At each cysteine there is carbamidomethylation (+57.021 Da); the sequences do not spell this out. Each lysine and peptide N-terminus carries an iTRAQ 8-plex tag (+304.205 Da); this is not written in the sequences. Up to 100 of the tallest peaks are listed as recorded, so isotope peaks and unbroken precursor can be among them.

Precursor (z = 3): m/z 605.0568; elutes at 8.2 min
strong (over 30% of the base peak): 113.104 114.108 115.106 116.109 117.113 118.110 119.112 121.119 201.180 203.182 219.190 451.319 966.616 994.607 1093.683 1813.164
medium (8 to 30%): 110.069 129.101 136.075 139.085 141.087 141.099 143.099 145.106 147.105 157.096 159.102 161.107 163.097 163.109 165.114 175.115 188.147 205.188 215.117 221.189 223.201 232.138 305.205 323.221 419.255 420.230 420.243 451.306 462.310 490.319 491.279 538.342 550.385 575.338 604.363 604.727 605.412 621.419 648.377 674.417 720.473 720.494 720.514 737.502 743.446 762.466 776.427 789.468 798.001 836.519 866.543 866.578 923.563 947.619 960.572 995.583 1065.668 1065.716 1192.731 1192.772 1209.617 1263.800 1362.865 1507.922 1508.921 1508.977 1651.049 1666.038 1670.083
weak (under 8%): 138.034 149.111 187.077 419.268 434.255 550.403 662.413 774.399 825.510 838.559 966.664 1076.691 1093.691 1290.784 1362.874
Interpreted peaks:
  451.319 y1
  550.385 y2
  621.419 y3
  720.494 y4
  947.619 y7
  737.502 b1
  866.543 b2
  923.563 b3
  994.607 b4
  1093.683 b5
  1192.731 b6
  1263.800 b7
  1362.865 b8
  538.342 b5-H2O^2
  838.559 a2
  966.616 a4
  1813.164 p
  113.104 reporter ion
  114.108 reporter ion
  115.106 reporter ion
  116.109 reporter ion
  117.113 reporter ion
  118.110 reporter ion
  119.112 reporter ion
  121.119 reporter ion
Possible peptides:
  KEGAVVAVK (prob. 99%)
Mods: only the fixed ones
Chemical formula: C61[13C]21H145N20[15N]3O21
Matched intensity: 49%
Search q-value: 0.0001
Residues whose order the peaks leave open: none

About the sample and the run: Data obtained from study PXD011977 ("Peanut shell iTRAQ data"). Sample source (organism): Arachis hypogaea. The sample: run type: fraction series; material: shell; extract: high-pH reversed-phase peptide fraction; itraq channels: mixed treatment conditions. The protein sample was treated with trypsin for digestion. Run on TripleTOF 5600.